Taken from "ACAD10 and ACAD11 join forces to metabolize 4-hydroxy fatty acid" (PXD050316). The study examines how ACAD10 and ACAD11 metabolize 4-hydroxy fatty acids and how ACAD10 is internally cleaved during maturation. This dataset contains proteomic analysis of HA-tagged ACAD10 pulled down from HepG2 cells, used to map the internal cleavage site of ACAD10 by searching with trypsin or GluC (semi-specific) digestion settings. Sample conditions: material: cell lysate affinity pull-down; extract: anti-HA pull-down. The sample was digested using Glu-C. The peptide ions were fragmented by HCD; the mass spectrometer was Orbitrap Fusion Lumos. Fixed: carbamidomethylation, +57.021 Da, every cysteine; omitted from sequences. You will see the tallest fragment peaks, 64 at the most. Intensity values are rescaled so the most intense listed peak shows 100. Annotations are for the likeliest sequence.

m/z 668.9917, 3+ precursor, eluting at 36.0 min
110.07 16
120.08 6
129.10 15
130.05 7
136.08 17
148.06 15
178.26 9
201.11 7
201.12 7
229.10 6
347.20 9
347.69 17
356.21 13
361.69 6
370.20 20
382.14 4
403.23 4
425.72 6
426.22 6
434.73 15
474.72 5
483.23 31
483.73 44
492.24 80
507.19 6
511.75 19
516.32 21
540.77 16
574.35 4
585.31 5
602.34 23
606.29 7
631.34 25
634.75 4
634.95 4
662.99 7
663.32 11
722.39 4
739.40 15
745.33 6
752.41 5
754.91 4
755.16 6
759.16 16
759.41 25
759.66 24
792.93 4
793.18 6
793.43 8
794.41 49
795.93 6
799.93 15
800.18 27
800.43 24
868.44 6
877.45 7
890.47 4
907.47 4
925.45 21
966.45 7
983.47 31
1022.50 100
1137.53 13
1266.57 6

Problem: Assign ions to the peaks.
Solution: [(1022.50, "y8"), (492.24, "b8^2"), (794.41, "y6"), (483.73, "b8-17^2"), (483.23, "b8-18^2"), (983.47, "b8"), (631.34, "y5"), (602.34, "b5"), (925.45, "y7"), (516.32, "y4"), (370.20, "b6^2"), (511.75, "y8^2"), (136.08, "Imm-Y"), (540.77, "b9^2"), (110.07, "Imm-H"), (434.73, "b7^2"), (739.40, "b6"), (1137.53, "y9"), (663.32, "precursor-17^3"), (201.11, "internal-PM-28"), (606.29, "b10^2"), (966.45, "b8-17"), (662.99, "precursor-18^3"), (868.44, "b7"), (426.22, "b7-17^2"), (361.69, "b6-17^2"), (120.08, "Imm-F"), (1266.57, "y10"), (229.10, "internal-PM"), (745.33, "b12^2"), (507.19, "internal-DPMY"), (425.72, "b7-18^2"), (585.31, "b5-17"), (574.35, "a5"), (403.23, "y3"), (382.14, "internal-HED")]

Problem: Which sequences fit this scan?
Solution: QFRVAHEDPMYDIIRD, secure, 99%